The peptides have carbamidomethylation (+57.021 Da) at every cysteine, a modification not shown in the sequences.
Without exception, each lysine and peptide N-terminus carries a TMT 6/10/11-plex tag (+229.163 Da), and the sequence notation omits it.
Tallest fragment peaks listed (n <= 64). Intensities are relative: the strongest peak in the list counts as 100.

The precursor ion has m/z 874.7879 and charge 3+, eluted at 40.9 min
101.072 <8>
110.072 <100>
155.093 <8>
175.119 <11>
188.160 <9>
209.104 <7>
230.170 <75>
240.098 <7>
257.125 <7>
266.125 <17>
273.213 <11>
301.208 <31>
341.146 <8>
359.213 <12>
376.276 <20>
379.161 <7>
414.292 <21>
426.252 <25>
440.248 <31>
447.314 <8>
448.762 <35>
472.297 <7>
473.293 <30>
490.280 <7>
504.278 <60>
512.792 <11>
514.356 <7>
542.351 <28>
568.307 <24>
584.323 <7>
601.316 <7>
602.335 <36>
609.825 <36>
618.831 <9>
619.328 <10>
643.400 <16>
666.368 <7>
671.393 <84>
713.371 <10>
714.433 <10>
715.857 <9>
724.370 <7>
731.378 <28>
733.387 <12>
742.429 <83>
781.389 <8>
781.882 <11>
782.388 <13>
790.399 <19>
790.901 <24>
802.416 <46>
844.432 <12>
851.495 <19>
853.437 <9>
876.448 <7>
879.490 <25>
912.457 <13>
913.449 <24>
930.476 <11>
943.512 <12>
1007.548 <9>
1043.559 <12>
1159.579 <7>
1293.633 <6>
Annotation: y1 +K = 376.276, y2 +D(-h2o) = 473.293, y3 +E = 602.335, y4 +E = 731.378, y5 +A = 802.416, y6 +Q = 930.476, y7 +L = 1043.559, b1 +A = 301.208, b2 +L = 414.292, b3 +Q = 542.351, b4 +E = 671.393, b5 +A = 742.429, b6 +H = 879.490, b6^2 = 440.248, b7 +Q = 1007.548, b7^2 = 504.278, b8^2 +Q = 568.307, b9^2 +T = 618.831, b12^2 +LDD = 790.399, y3-18 = 584.323, y4-18 = 713.371, y6-18 = 912.457, y6-17 = 913.449, b9-18^2 = 609.825, b10-18^2 = 666.368, b11-17^2 = 724.370, b12-18^2 = 781.389, b12-17^2 = 781.882, a1 = 273.213, a3 = 514.356, a4 = 643.400, a5 = 714.433, a6 = 851.495, int(AH) = 209.104, int(QQ) = 257.125, int(HQ) = 266.125, Imm-Q = 101.072, Imm-H = 110.072, whole tag = 230.170, b9^2 13C = 619.328, b12-17^2 13C = 782.388, b12^2 13C = 790.901
Ranked matches: {"ALQEAHQQTLDDLQAEED(-h2o)K": 0.90}
Elemental formula: C106[13C]8H182N28[15N]2O40 | Monoisotopic mass: 2621.3339 Da | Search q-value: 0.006 | Order not shown by the fragments: L10-D12

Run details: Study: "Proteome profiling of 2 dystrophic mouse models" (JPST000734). The sample was prepared from Mus musculus. Conditions of this sample: strain: C57BL/6 background; material: tibialis anterior muscle; health: mixed: healthy and Duchenne muscular dystrophy models; multiplexed genotypes: wild type, mdx, mdx52 (3 mice each); fraction: IEF fraction 22. Digested with trypsin. For these measurements the instrument was Q Exactive and fragmentation was done by HCD.